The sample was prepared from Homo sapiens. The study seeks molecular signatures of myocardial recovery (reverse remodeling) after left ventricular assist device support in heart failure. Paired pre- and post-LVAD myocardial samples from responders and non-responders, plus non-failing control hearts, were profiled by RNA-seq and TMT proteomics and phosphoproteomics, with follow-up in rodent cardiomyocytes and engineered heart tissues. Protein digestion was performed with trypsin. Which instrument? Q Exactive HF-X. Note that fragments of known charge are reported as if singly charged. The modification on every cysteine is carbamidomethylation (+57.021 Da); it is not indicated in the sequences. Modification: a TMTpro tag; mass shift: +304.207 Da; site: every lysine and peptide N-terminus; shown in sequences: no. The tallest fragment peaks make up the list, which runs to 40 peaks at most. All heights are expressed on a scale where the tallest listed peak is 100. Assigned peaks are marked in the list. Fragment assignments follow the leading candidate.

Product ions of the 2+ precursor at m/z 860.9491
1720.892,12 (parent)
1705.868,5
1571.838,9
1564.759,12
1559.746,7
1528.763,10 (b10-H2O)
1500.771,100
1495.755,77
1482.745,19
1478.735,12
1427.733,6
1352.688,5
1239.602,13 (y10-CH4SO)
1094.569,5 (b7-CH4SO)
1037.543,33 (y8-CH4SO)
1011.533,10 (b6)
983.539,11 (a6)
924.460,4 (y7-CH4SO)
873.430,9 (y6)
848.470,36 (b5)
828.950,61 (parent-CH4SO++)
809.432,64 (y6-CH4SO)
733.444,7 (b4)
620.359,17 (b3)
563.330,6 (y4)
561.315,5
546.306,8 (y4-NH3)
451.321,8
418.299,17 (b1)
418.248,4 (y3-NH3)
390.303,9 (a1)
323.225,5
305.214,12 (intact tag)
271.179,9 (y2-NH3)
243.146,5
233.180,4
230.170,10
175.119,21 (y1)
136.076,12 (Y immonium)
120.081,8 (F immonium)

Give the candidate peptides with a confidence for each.
LSDLDYM[+15.9949]QFIR
Confidence: firm

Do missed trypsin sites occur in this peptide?
None were missed.

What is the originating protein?
Small ribosomal subunit protein uS9m (MRPS9, P82933), residues 213 to 223.

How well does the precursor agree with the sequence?
Calc. m/z 860.9486, error +0.6 ppm.

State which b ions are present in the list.
b1, b3, b4, b5 and b6.